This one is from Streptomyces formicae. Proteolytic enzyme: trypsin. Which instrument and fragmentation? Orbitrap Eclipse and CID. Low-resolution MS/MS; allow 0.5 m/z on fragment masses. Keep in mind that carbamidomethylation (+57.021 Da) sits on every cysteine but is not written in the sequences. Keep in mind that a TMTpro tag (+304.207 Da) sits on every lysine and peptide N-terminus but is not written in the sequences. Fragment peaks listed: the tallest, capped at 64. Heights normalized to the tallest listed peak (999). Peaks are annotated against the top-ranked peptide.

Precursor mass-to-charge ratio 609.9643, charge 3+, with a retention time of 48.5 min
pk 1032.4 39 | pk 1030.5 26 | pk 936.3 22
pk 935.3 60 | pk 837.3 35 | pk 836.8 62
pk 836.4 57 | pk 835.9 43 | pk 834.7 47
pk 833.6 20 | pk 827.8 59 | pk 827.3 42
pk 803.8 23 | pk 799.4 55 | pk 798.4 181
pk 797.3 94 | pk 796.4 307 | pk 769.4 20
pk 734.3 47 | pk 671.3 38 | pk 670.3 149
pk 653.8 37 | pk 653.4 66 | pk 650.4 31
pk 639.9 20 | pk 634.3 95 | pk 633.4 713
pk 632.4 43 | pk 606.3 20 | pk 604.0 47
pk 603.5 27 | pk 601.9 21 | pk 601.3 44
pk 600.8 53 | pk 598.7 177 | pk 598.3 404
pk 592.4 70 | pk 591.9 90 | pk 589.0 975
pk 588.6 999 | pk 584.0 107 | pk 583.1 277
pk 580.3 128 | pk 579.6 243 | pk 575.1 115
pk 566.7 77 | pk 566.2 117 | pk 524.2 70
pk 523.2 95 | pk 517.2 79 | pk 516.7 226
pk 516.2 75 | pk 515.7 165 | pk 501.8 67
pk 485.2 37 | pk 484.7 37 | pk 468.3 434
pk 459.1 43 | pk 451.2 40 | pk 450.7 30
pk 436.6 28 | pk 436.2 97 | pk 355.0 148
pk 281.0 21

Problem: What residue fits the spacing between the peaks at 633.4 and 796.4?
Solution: The residue matching the gap of 163.0 is tyrosine (Y), residue mass 163.1.

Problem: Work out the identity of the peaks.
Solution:
| m/z | ion |
|---|---|
| 436.2 | y4 |
| 523.2 | y5 +S |
| 670.3 | y6 +F |
| 798.4 | y7 +Q |
| 935.3 | y8 +H |
| 468.3 | y8^2+ |
| 1032.4 | y9 +P |
| 516.7 | y9^2+ |
| 598.3 | y10^2+ +Y |
| 633.4 | b3 +VND |
| 796.4 | b4 +Y |
| 1030.5 | b6 +PH |
| 515.7 | b6^2+ |
| 579.6 | b7^2+ +Q |
| 634.3 | b3 13C |
| 671.3 | y6 13C |
| 797.3 | b4 13C |
| 799.4 | y7 13C |
| 936.3 | y8 13C |

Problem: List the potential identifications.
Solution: VNDYPHQFSGGM(+15.99)R [99%]

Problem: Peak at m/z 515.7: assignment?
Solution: You are looking at b6^2+ at m/z 515.7, which corresponds to the first 6 residues (VNDYPH), charge 2+.

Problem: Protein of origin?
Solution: Oligopeptide transport system permease protein OppB (KY5_5214, A0A291QF49), residues 169 to 181.

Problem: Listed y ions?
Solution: y4, y5, y6, y7, y8, y9 and y10.